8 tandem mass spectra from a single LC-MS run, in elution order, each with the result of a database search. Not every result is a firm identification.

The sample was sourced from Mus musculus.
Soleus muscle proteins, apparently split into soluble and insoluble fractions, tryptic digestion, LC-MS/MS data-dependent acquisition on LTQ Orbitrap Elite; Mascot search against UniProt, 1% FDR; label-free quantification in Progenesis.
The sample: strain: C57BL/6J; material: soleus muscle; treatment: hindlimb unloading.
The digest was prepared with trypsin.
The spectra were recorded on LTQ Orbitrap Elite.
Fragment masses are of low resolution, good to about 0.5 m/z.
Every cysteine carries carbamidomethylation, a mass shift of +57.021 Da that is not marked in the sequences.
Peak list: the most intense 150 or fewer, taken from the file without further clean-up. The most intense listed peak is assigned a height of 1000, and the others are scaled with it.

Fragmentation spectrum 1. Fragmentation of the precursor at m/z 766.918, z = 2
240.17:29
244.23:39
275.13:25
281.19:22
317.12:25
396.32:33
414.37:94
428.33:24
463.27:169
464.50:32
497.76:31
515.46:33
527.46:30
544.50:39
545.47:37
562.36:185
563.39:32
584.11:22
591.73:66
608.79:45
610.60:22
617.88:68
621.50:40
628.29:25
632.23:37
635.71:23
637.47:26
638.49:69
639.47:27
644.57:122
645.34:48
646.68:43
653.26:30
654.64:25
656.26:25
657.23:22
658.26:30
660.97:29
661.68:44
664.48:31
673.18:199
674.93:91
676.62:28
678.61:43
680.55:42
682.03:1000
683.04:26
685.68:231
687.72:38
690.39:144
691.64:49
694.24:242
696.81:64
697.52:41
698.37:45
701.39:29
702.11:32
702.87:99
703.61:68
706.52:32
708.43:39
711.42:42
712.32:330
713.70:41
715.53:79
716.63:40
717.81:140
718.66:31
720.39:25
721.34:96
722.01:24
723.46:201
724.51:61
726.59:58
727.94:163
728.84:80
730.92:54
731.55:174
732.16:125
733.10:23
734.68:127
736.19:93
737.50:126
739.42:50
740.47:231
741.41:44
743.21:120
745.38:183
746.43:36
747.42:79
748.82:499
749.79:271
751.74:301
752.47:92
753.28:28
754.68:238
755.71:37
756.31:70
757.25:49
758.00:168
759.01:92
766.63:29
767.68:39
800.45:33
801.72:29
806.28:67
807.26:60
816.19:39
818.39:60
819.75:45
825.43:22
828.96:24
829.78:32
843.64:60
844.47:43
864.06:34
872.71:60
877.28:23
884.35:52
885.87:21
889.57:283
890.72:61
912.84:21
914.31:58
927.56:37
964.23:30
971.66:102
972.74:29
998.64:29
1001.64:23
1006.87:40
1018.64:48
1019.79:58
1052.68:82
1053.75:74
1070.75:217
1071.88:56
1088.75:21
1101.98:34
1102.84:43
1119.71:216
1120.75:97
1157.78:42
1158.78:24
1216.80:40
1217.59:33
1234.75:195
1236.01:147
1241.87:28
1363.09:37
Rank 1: AVKDTEAQKVSTQK, confident, 99%
Matched intensity: 32% | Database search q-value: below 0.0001 | Protein: Titin (Ttn, A2ASS6) | Residues the ladder does not order: Q13-K14
Peaks accounted for:
| m/z | ion |
|---|---|
| 275.13 | y2 |
| 281.19 | b3-H2O |
| 396.32 | b4-H2O |
| 414.37 | b4 |
| 463.27 | y4 |
| 515.46 | b5 |
| 562.36 | y5 |
| 563.39 | y5 13C |
| 644.57 | b6 |
| 682.03 | y12^2+ |
| 690.39 | y6 |
| 698.37 | b7-NH3 |
| 715.53 | b7 |
| 716.63 | b7 13C |
| 731.55 | y13^2+ |
| 758.00 | parent-H2O^2+ |
| 825.43 | b8-H2O |
| 889.57 | y8 |
| 890.72 | y8 13C |
| 971.66 | b9 |
| 972.74 | b9 13C |
| 1018.64 | y9 |
| 1052.68 | b10-H2O |
| 1070.75 | b10 |
| 1071.88 | b10 13C |
| 1119.71 | y10 |
| 1120.75 | y10 13C |
| 1157.78 | b11 |
| 1158.78 | b11 13C |
| 1234.75 | y11 |

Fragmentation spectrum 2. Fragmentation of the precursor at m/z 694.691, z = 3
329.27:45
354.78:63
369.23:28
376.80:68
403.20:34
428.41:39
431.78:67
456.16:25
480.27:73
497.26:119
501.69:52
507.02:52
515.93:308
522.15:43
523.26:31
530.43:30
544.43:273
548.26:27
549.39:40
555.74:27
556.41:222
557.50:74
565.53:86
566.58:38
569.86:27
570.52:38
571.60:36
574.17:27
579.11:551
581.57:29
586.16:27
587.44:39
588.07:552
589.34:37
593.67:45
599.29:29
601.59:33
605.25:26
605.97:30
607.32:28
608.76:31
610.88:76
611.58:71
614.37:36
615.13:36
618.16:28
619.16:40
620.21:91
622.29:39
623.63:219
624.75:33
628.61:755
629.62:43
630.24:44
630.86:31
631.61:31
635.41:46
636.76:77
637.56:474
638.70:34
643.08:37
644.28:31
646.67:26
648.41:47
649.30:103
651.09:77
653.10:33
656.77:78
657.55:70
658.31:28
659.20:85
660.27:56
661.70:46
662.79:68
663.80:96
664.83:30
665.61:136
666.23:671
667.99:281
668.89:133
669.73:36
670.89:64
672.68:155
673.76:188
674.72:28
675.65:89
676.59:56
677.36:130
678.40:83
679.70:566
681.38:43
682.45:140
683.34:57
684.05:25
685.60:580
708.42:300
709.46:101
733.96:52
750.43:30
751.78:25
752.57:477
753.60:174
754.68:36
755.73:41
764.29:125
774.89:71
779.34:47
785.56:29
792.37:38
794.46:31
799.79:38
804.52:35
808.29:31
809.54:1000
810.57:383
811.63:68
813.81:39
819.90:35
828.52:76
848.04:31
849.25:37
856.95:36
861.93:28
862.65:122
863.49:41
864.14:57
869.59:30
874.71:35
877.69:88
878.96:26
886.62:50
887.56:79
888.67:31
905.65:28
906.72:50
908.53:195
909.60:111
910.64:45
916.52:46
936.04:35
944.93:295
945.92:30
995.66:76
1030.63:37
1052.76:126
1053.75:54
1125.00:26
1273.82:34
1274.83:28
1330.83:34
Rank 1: GPPGERGGPGPAGPRGVAGEPGR, probable, 90%
Matched intensity: 14% | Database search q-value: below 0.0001 | Protein: Collagen alpha-1(III) chain (Col3a1, P08121) | Residues the ladder does not order: G1-G8, P9-G10, P11-A12, P14-G16, V17-E20, P21-R23
Peaks accounted for:
| m/z | ion |
|---|---|
| 329.27 | y3 |
| 497.26 | y5-H2O or y17^3+ |
| 515.93 | b12^2+ |
| 544.43 | b13^2+ |
| 685.60 | y7 |
| 708.42 | b8 |
| 709.46 | b8 13C |
| 862.65 | b10 |
| 863.49 | b10 13C |
| 877.69 | b20^2+ |
| 1052.76 | y11 |
| 1053.75 | y11 13C |

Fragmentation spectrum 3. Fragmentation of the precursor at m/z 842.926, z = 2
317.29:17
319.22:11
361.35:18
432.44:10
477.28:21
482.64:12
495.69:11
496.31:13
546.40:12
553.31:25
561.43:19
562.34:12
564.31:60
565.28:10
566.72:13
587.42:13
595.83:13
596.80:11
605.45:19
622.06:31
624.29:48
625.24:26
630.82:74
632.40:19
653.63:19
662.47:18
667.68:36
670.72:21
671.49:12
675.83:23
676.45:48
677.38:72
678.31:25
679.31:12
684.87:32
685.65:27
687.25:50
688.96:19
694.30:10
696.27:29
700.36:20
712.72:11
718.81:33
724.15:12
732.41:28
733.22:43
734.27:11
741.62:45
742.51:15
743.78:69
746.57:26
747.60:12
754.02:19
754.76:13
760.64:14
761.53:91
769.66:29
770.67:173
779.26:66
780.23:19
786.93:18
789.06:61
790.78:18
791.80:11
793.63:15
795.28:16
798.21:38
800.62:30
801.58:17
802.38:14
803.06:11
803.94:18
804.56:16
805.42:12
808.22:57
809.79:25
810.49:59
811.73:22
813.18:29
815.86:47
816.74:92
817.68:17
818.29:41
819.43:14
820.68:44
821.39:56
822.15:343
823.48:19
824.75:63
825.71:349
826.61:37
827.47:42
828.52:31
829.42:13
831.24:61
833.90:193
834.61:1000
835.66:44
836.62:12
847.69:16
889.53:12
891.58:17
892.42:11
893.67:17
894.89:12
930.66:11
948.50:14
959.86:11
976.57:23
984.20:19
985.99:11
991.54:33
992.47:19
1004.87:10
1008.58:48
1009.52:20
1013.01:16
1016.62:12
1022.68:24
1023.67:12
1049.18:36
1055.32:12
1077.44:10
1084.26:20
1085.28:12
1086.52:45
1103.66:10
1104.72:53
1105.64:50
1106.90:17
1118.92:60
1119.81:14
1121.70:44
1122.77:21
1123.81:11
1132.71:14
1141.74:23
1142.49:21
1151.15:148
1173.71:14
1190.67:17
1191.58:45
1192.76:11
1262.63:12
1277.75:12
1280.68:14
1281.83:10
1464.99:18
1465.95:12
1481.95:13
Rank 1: QASHREEGILSCIGK, confident, 99%
Matched intensity: 13% | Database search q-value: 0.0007 | Protein: Titin (Ttn, A2ASS6) | Residues the ladder does not order: Q1-E6, E7-I9, C12-K15
Peaks accounted for:
| m/z | ion |
|---|---|
| 477.28 | y4 |
| 564.31 | y5 |
| 565.28 | y5 13C |
| 677.38 | y6 |
| 678.31 | y6 13C |
| 821.39 | b7-NH3 |
| 833.90 | parent-H2O^2+ |
| 976.57 | y9 |
| 991.54 | b9-NH3 |
| 992.47 | b9-NH3 13C |
| 1008.58 | b9 |
| 1009.52 | b9 13C |
| 1104.72 | b10-NH3 |
| 1121.70 | b10 |
| 1122.77 | b10 13C |
| 1191.58 | b11-NH3 |
| 1192.76 | b11-NH3 13C |

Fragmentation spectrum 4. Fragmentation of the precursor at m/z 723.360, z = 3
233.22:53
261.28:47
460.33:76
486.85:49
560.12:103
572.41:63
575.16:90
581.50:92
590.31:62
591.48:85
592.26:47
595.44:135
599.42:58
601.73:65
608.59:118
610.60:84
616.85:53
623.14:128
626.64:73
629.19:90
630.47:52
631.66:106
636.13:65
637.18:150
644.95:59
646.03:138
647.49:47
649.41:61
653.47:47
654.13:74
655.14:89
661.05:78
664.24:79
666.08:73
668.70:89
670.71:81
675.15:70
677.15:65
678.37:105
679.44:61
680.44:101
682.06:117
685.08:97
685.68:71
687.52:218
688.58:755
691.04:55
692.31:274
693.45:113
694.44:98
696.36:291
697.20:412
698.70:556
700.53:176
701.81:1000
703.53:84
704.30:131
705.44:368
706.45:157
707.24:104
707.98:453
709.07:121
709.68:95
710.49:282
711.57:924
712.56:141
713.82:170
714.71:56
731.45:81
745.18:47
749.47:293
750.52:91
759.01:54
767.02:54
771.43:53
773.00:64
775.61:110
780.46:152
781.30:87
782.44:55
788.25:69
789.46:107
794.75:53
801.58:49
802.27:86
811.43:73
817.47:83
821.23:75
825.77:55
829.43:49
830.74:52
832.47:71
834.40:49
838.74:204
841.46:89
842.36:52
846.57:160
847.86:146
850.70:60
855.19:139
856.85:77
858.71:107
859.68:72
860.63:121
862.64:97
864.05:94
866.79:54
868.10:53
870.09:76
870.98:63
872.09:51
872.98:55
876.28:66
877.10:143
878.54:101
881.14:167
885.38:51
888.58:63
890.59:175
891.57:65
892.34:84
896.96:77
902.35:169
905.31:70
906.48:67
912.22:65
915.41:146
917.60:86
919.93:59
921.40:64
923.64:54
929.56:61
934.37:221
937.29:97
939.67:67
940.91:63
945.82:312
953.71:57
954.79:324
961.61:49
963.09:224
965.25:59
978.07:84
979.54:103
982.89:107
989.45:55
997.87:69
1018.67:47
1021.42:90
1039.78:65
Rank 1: FIEDLRSQEATEGTMATLR, confident, 99%
Matched intensity: 13% | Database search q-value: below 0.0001 | Protein: Obscurin (Obscn, A2AAJ9) | Residues the ladder does not order: F1-I2, E3-Q8, A16-R19
Peaks accounted for:
| m/z | ion |
|---|---|
| 261.28 | b2 |
| 460.33 | y4 |
| 560.12 | b9^2+ |
| 591.48 | y5 |
| 595.44 | b10^2+ |
| 692.31 | y6 |
| 693.45 | y6 13C |
| 710.49 | b12^2+ |
| 749.47 | y7 |
| 750.52 | y7 13C |
| 789.46 | b14^2+ |
| 855.19 | b15^2+ |
| 878.54 | y8 |
| 954.79 | y17^2+ |
| 979.54 | y9 |
| 989.45 | b8 |

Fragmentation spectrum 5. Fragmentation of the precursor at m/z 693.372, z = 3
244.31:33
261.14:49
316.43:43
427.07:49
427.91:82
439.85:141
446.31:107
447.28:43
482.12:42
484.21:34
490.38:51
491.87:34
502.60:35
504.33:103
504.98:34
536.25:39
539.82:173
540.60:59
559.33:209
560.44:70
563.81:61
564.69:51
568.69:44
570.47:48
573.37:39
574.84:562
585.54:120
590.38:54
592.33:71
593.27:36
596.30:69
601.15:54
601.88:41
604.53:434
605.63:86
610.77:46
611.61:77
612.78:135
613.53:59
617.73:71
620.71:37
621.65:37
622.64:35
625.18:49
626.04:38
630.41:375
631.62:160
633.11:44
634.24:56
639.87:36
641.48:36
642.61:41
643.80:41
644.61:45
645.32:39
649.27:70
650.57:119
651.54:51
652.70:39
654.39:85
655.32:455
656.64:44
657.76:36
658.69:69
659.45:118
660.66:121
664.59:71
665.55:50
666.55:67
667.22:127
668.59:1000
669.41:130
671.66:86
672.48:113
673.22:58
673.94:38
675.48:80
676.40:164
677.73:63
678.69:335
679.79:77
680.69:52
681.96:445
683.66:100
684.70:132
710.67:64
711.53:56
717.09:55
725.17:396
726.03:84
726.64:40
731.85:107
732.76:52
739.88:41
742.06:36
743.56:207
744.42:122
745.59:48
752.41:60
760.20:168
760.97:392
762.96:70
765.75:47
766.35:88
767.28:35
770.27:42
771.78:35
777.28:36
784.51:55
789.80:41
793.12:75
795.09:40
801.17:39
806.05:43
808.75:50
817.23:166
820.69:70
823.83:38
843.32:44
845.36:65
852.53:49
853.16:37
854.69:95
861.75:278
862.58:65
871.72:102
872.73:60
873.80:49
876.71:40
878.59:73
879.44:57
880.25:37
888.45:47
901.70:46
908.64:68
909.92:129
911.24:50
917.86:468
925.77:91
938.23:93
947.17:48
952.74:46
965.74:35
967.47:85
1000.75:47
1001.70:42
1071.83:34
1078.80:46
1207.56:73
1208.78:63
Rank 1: EENLSHIALAEDKPIRSR, likely, 75%
Peaks accounted for:
| m/z | ion |
|---|---|
| 504.33 | b9^2+ |
| 539.82 | b10^2+ |
| 573.37 | b5 |
| 604.53 | b11^2+ |
| 650.57 | y17^3+ |
| 684.70 | y12^2+ |
| 871.72 | y7 |
| 872.73 | y7 13C |
| 1207.56 | b11 |

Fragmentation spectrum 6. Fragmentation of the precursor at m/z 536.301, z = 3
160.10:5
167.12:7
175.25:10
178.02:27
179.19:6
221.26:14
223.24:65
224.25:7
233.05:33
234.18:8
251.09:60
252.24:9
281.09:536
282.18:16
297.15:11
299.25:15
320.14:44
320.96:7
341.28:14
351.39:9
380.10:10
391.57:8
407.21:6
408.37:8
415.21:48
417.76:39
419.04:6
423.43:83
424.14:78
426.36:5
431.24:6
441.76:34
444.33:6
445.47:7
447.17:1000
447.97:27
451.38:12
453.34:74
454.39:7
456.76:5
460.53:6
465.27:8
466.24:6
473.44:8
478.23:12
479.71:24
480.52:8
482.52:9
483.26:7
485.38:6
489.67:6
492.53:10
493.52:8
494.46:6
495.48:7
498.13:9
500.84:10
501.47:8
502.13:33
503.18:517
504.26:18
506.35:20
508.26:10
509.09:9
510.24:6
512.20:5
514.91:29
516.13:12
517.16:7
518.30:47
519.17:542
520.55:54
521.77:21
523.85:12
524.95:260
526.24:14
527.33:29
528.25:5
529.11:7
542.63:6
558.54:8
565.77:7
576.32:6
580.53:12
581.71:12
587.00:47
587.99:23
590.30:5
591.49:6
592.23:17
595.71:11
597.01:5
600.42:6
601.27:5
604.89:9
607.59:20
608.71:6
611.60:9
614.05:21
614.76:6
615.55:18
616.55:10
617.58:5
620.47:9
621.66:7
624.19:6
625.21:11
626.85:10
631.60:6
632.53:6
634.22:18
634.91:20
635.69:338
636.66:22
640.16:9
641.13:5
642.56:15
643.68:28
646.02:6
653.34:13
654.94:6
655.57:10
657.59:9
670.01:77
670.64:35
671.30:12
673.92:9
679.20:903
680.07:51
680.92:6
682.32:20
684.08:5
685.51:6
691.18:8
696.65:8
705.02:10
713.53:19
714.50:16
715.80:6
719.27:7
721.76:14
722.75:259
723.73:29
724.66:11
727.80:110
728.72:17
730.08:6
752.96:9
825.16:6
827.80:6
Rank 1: YSSPVDMLGVVLAKK, probable, 90%
Matched intensity: 45% | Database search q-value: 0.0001 | Protein: Nebulin (Neb, A0A571BF58) | Residues the ladder does not order: V5-D6, M7-L8, G9-V10, V11-K15
Peaks accounted for:
| m/z | ion |
|---|---|
| 223.24 | a2 |
| 233.05 | b2-H2O |
| 251.09 | b2 |
| 447.17 | b8^2+ |
| 479.71 | y9^2+ |
| 524.95 | b10^2+ |
| 587.00 | y11^2+ |
| 635.69 | y12^2+ |
| 679.20 | y13^2+ |
| 722.75 | y14^2+ |

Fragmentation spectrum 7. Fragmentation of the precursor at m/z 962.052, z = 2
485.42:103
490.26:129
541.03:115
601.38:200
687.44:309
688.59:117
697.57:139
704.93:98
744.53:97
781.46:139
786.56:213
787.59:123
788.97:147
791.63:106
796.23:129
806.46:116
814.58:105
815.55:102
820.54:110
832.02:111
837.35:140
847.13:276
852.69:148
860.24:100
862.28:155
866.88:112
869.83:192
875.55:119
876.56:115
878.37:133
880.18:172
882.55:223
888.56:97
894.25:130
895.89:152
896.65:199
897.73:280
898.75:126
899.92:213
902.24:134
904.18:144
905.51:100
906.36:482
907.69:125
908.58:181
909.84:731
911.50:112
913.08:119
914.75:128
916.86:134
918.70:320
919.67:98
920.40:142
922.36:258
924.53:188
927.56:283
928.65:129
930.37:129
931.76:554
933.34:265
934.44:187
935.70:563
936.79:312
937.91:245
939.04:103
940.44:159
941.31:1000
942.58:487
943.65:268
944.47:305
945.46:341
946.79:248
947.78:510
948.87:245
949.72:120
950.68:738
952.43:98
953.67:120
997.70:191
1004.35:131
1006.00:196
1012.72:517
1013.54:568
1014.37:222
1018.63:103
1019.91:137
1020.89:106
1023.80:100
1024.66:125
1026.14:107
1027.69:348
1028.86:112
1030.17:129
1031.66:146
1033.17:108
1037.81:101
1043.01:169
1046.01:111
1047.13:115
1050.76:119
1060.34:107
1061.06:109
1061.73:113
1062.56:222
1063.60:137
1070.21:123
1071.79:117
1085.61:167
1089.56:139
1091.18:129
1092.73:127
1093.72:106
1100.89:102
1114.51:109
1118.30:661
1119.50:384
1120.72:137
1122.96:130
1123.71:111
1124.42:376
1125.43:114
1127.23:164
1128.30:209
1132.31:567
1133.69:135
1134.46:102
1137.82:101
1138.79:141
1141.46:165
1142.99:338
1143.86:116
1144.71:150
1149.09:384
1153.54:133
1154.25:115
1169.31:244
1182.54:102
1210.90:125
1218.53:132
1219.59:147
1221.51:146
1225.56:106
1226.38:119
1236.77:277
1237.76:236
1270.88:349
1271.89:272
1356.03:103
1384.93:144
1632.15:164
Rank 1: YKTFLQDQLVSLQVLK, probable, 90%
Matched intensity: 12% | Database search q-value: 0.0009 | Protein: Titin (Ttn, A2ASS6) | Residues the ladder does not order: Y1-K2, T3-L5, S11-K16
Peaks accounted for:
| m/z | ion |
|---|---|
| 687.44 | y6 |
| 688.59 | y6 13C |
| 781.46 | b6 |
| 786.56 | y7 |
| 787.59 | y7 13C |
| 896.65 | b7 |
| 1024.66 | b8 |
| 1027.69 | y9 |
| 1028.86 | y9 13C |
| 1142.99 | y10 |
| 1143.86 | y10 13C |
| 1236.77 | b10 |
| 1237.76 | b10 13C |
| 1270.88 | y11 |
| 1271.89 | y11 13C |
| 1632.15 | y14 |

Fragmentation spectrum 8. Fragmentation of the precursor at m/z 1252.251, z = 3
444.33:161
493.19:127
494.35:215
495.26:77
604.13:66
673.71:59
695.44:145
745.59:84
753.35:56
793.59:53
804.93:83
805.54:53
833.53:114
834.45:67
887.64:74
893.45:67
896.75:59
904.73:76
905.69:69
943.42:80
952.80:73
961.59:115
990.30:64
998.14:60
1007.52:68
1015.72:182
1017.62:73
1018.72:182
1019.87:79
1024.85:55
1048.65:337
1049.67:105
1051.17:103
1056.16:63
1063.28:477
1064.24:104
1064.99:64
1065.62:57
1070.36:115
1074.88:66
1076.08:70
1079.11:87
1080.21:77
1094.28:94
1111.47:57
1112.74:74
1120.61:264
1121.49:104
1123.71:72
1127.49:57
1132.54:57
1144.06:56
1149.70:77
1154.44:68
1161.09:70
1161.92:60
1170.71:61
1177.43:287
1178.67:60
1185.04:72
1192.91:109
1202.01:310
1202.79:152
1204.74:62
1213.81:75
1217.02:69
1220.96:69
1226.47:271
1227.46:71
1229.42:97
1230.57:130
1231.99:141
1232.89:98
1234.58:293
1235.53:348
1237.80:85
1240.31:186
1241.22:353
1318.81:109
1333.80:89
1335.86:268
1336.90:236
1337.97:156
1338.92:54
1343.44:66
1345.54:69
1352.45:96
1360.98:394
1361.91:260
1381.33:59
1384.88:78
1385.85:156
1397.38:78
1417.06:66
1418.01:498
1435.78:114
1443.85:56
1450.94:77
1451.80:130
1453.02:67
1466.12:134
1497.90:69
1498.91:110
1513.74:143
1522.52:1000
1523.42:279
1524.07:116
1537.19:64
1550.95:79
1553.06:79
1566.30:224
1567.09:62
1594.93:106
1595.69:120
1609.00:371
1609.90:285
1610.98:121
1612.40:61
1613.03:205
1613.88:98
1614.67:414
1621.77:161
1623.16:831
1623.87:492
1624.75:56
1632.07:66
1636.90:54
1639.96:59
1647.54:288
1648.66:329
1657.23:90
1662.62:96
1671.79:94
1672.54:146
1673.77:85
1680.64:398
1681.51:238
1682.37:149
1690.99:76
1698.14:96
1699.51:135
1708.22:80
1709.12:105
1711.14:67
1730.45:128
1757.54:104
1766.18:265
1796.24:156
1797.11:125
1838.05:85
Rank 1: QPAVDGGSPILGYFIDKCEVGTDTWSQCNDTPVK, probable, 90%
Matched intensity: 40% | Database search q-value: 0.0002 | Protein: Myomesin-1 (Myom1, Q62234) | Residues the ladder does not order: Q1-V4, G6-S8, P9-L11, G12-F14, K17-E19, G21-T22, N29-D30, T31-K34
Peaks accounted for:
| m/z | ion |
|---|---|
| 444.33 | y4 |
| 494.35 | b5-NH3 |
| 495.26 | b5-NH3 13C |
| 673.71 | y6 |
| 695.44 | b8-NH3 |
| 833.53 | y7 |
| 834.45 | y7 13C |
| 961.59 | y8 |
| 1017.62 | b11-H2O |
| 1018.72 | b11-NH3 |
| 1019.87 | b11-NH3 13C |
| 1024.85 | b19^2+ |
| 1048.65 | y9 |
| 1049.67 | y9 13C |
| 1063.28 | y18^2+ |
| 1120.61 | y19^2+ |
| 1177.43 | y20^2+ |
| 1202.01 | b23-H2O^2+ |
| 1234.58 | y10 |
| 1237.80 | b13-H2O |
| 1318.81 | y11-NH3 |
| 1335.86 | y11 |
| 1336.90 | y11 13C |
| 1360.98 | y23^2+ |
| 1384.88 | b14-H2O |
| 1385.85 | b14-NH3 |
| 1450.94 | y12 |
| 1497.90 | b15-H2O |
| 1498.91 | b15-NH3 |
| 1522.52 | y26^2+ |
| 1609.00 | y14 |
| 1609.90 | y14 13C |
| 1613.03 | b16-H2O |
| 1613.88 | b16-H2O 13C |
| 1623.16 | y29^2+ |
| 1647.54 | b30-H2O^2+ |
| 1680.64 | y30^2+ |
| 1698.14 | b31-H2O^2+ |